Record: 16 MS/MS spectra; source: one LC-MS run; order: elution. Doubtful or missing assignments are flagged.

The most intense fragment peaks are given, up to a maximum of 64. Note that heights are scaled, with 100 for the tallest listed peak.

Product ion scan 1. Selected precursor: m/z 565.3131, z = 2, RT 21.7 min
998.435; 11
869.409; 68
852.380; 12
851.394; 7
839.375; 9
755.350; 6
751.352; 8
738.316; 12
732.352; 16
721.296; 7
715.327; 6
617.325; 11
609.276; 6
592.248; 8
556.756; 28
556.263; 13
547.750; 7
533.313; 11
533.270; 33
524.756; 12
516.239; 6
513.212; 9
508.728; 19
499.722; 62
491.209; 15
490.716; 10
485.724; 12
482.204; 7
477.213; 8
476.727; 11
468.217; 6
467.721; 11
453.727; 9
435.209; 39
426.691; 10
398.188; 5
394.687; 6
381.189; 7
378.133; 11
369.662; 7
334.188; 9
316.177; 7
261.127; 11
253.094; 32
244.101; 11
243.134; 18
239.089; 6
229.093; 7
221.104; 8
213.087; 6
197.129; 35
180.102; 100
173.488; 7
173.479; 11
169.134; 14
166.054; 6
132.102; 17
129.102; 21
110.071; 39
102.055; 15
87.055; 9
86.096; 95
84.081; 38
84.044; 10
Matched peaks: -
Candidates, best first: no reliable match

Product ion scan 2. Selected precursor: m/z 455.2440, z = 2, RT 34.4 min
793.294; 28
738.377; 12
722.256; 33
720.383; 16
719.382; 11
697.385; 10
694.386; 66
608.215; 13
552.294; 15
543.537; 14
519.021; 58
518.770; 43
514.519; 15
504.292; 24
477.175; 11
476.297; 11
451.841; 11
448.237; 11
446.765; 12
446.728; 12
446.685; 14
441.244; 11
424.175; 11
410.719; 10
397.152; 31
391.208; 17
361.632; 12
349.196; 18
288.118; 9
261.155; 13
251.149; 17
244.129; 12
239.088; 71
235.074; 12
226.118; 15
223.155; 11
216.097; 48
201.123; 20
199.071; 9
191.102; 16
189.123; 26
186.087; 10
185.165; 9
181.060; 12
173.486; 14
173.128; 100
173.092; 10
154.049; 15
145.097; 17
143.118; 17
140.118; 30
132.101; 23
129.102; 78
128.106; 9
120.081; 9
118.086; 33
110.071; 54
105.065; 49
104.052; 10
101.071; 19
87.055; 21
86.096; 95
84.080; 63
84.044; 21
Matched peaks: 84.044 -> imm Q-NH3, 86.096 -> imm L/I, 101.071 -> imm Q, 110.071 -> imm H, 173.092 -> y2-H2O, 191.102 -> y2, 199.071 -> b2-NH3, 216.097 -> b2, 391.208 -> GPVH internal, 410.719 -> b8²⁺, 441.244 -> y4, 446.728 -> precursor-NH3²⁺, 694.386 -> y7, 719.382 -> b7
Candidates, best first:
* SQGPVHITA (tentative, 60%)
* something unlisted (tentative, 40%)
Probably co-isolated: SM[+15.9949]ANGMNAV/2 at m/z 455.69, with 118.086 -> y1, 189.123 -> y2, 235.074 -> b2, 477.175 -> b5, 608.215 -> b6, 722.256 -> b7, 793.294 -> b8

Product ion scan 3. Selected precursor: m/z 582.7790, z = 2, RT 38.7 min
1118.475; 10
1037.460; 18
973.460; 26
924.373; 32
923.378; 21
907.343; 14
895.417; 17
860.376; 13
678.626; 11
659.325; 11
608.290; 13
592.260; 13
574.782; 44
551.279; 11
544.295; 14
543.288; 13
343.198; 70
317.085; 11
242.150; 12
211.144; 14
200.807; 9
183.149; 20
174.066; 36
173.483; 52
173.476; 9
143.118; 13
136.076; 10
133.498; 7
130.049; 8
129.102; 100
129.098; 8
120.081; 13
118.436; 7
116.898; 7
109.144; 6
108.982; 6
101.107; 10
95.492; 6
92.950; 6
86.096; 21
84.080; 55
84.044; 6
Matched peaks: -
Candidates, best first: no confident match

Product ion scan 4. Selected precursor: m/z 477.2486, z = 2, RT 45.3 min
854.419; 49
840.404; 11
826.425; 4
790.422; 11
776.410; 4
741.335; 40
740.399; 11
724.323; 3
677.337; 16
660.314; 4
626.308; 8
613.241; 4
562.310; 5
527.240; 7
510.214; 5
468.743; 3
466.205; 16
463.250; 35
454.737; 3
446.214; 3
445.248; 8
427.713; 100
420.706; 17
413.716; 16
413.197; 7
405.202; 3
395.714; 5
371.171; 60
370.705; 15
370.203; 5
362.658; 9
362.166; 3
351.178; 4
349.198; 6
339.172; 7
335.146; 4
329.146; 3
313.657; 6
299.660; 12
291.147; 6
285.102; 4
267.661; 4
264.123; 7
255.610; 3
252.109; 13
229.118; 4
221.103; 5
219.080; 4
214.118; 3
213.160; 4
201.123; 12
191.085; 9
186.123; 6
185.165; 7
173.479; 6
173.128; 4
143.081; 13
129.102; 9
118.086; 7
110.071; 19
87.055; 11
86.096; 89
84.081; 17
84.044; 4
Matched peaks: -
Candidates, best first: unassigned

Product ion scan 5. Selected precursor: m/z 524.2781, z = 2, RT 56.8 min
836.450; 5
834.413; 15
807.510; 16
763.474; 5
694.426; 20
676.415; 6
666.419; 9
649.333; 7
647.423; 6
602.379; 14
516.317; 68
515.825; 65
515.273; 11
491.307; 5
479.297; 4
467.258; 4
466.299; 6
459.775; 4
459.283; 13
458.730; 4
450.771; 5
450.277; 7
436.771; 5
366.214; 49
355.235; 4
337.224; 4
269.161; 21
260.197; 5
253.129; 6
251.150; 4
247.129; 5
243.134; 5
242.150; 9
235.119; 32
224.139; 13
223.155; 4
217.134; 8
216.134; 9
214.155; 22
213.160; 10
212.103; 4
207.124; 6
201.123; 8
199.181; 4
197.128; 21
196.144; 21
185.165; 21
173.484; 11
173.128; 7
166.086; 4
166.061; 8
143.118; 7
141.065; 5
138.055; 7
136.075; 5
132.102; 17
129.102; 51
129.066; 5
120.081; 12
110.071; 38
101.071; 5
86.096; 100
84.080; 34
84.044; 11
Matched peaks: -
Candidates, best first: no reliable match
Several fragments fit a peptide of similar m/z: QLISKIPHI/2 at m/z 524.83, with 132.102 -> y1, 242.150 -> b2, 269.161 -> y2, 355.235 -> b3, 366.214 -> y3, 479.297 -> y4, 694.426 -> y6, 807.510 -> y7

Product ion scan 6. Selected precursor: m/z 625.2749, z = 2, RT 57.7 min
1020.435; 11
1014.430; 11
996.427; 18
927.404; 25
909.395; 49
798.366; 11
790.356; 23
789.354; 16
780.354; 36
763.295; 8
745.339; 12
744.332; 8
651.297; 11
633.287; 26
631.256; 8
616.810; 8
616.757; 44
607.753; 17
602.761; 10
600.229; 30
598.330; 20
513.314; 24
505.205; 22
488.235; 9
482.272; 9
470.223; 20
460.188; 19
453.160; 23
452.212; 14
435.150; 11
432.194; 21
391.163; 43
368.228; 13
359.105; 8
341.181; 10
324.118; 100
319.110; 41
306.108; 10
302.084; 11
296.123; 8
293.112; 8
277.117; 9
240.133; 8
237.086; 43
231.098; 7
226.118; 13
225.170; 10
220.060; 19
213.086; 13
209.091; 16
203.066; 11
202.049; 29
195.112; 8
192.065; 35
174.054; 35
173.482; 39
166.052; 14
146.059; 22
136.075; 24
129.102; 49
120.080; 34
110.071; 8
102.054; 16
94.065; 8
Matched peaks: -
Candidates, best first: not identified

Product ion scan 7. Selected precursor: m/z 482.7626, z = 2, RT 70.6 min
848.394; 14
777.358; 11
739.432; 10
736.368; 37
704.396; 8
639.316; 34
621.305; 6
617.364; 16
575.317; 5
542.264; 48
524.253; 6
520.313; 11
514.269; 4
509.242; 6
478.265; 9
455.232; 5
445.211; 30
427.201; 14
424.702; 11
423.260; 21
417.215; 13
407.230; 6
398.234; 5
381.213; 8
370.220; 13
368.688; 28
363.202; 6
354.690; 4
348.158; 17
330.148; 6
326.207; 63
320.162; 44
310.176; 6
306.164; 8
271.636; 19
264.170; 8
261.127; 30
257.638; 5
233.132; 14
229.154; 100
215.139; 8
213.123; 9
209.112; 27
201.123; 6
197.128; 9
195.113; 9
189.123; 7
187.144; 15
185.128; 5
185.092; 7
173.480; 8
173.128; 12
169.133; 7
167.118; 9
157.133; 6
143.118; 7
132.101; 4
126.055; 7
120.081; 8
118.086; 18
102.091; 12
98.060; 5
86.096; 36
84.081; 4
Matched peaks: -
Candidates, best first: no reliable match

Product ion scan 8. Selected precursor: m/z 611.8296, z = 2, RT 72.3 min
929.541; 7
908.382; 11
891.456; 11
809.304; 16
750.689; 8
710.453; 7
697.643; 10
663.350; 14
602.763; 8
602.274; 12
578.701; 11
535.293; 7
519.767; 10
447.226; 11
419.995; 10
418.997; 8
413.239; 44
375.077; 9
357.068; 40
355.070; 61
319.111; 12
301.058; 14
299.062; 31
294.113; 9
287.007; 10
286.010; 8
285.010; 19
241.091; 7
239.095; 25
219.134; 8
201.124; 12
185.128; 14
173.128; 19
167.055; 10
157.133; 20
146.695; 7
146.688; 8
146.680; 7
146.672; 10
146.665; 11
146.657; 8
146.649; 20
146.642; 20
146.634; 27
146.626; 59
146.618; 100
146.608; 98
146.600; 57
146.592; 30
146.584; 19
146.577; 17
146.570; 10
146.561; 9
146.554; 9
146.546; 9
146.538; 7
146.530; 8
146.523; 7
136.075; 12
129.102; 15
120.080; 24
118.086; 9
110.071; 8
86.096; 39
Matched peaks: 86.096 -> imm L/I, 120.080 -> imm F, 157.133 -> a2, 185.128 -> b2, 294.113 -> y2, 447.226 -> b4, 519.767 -> y8²⁺, 535.293 -> y4, 663.350 -> y5, 891.456 -> y7, 929.541 -> b8
Candidates, best first:
* ALFDIQKIM[+15.9949]Q (good, 90%)
Precursor mass error: +1.6 ppm; Cleavages seen: 6 of 9; Protein's organism: Homo sapiens

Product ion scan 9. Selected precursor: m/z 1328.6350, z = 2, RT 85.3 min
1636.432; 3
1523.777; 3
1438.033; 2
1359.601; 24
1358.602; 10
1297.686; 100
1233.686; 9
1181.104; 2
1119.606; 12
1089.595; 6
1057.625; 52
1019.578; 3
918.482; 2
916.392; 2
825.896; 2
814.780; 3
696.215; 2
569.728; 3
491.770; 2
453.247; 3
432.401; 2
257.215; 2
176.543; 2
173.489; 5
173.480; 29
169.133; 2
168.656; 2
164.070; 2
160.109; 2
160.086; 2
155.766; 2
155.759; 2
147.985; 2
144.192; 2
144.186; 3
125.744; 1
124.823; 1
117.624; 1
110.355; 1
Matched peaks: -
Candidates, best first: none found

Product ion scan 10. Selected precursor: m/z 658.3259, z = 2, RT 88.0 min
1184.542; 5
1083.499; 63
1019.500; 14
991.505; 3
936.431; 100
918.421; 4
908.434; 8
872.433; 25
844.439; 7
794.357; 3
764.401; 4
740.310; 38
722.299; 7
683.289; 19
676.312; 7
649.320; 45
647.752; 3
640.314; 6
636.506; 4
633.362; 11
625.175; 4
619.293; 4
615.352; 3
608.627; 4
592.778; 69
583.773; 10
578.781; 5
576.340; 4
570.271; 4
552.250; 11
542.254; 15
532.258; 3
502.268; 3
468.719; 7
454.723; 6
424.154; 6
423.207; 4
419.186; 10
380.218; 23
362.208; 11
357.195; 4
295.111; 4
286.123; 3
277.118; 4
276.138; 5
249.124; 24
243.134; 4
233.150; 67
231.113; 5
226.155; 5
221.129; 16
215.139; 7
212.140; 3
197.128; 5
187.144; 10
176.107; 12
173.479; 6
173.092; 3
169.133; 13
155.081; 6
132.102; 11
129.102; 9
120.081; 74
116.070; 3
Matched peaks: -
Candidates, best first: unknown

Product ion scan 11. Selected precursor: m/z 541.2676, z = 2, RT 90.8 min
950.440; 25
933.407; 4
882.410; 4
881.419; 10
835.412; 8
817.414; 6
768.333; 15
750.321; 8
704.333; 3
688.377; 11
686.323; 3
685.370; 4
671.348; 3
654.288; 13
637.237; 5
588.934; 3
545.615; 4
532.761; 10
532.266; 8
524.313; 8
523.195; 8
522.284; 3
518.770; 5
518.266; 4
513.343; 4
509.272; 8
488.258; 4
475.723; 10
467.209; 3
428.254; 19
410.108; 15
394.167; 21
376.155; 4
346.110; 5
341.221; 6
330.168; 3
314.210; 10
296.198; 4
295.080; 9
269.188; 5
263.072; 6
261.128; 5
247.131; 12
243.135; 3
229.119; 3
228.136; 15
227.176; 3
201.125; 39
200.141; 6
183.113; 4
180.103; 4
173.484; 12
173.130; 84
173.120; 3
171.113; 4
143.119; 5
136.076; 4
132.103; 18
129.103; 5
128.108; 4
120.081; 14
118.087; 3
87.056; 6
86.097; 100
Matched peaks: -
Candidates, best first: no peptide assigned

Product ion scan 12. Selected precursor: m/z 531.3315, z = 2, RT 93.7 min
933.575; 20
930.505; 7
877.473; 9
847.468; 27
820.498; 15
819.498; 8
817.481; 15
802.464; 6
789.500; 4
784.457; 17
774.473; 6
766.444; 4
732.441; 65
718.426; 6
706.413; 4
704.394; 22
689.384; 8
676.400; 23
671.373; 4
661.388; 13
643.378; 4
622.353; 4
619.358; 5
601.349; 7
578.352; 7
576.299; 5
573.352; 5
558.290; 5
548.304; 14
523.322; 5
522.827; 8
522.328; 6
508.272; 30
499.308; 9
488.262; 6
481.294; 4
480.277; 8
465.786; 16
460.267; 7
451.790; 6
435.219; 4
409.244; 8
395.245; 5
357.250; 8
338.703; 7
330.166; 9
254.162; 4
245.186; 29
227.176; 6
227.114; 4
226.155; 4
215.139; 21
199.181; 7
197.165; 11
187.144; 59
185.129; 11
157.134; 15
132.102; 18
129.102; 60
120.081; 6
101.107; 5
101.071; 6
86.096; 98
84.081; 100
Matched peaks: -
Candidates, best first: not identified

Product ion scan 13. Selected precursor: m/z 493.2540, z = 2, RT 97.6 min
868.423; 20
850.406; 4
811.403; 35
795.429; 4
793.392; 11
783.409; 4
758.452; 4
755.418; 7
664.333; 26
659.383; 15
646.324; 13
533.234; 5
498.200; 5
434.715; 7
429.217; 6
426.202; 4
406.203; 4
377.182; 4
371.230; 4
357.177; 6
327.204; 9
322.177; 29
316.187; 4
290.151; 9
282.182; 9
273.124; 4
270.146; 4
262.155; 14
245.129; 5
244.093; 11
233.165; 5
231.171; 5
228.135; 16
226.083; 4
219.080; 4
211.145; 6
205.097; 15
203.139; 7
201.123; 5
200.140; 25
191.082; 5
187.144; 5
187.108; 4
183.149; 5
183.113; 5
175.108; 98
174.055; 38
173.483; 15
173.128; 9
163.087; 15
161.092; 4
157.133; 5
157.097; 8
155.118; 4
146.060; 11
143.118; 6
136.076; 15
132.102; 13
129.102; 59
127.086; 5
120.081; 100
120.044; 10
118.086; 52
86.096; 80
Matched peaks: -
Candidates, best first: unknown

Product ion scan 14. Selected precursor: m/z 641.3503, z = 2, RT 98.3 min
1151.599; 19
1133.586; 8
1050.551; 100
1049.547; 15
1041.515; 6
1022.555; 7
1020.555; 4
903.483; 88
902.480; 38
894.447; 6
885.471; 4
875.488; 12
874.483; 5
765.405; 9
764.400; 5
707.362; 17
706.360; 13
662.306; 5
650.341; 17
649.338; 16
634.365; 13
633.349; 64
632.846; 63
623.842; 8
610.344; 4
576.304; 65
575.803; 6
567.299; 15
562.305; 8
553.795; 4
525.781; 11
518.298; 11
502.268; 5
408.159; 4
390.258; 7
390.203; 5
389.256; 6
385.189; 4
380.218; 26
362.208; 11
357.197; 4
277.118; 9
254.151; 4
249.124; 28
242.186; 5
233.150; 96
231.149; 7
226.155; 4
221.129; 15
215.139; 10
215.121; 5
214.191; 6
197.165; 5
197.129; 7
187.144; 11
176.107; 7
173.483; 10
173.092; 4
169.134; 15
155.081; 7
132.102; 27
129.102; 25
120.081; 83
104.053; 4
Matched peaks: 104.053 -> imm M, 120.081 -> imm F, 132.102 -> y1, 155.081 -> GP internal, 169.134 -> PV-CO internal, 197.129 -> PV internal, 214.191 -> a2, 215.139 -> y2-H2O, 221.129 -> FT-CO internal, 233.150 -> y2, 242.186 -> b2, 249.124 -> FT internal, 254.151 -> GPV internal, 277.118 -> FE internal, 362.208 -> y3-H2O, 380.218 -> y3, 385.189 -> MGPV internal, 389.256 -> b3, 390.203 -> IFE internal, 408.159 -> FEM internal, 518.298 -> b4, 575.803 -> b10²⁺, 649.338 -> b5, 706.360 -> b6, 764.400 -> y7, 874.483 -> a8, 902.480 -> b8, 1049.547 -> b9
Candidates, best first:
* KIFEMGPVFTL (firm, 99%)
Precursor mass error: +1.7 ppm; Cleavages seen: 8 of 10; Protein's organism: Homo sapiens

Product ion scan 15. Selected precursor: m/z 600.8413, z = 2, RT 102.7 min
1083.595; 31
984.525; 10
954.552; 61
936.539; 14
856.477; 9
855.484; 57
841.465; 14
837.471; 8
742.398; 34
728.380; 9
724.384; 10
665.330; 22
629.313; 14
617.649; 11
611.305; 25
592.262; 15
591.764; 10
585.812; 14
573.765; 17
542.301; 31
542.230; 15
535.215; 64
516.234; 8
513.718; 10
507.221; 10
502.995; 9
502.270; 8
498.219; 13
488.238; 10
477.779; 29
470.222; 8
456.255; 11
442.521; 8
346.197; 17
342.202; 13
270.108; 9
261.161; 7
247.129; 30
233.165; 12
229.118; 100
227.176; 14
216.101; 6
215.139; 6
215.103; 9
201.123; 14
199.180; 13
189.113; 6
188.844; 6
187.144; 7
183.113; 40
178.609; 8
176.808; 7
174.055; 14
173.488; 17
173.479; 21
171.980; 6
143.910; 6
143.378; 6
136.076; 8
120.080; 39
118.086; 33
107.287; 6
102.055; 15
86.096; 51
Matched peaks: 86.096 -> imm L/I, 102.055 -> imm E, 118.086 -> y1, 199.180 -> a2, 227.176 -> b2, 229.118 -> y2-H2O, 247.129 -> y2, 342.202 -> DLI internal, 346.197 -> y3, 611.305 -> b6-H2O, 629.313 -> b6, 724.384 -> b7-H2O, 742.398 -> b7, 837.471 -> b8-H2O, 855.484 -> b8, 936.539 -> b9-H2O, 954.552 -> b9, 1083.595 -> b10
Candidates, best first:
* ILGTEDLIVEV (firm, 98%)
Precursor mass error: +2.6 ppm; Cleavages seen: 6 of 10; Protein's organism: Homo sapiens

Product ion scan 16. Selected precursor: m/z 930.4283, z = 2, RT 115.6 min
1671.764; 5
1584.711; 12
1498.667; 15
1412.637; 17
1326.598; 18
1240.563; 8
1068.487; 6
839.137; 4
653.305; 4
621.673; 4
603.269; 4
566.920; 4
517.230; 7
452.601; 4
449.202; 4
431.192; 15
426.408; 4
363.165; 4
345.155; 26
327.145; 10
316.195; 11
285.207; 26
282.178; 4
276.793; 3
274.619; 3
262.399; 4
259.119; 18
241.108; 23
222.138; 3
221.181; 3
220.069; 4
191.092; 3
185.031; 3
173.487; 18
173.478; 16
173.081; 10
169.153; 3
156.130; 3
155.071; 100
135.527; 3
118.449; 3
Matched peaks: -
Candidates, best first: none found

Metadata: In terms of species, the sample is from Homo sapiens. Experimental condition: run type: fraction series; strain: SK-N-MC expressing HLA-A*02:01; material: cells; health: Ewing sarcoma; treatment: interferon gamma; dose: 100 IU/mL; time: 24 h; extract: HLA class I peptides (bb7.2 immunoprecipitation); fraction: 2. These peptides were analyzed without prior protease digestion. Fragment spectra were generated by HCD and measured on Orbitrap Fusion.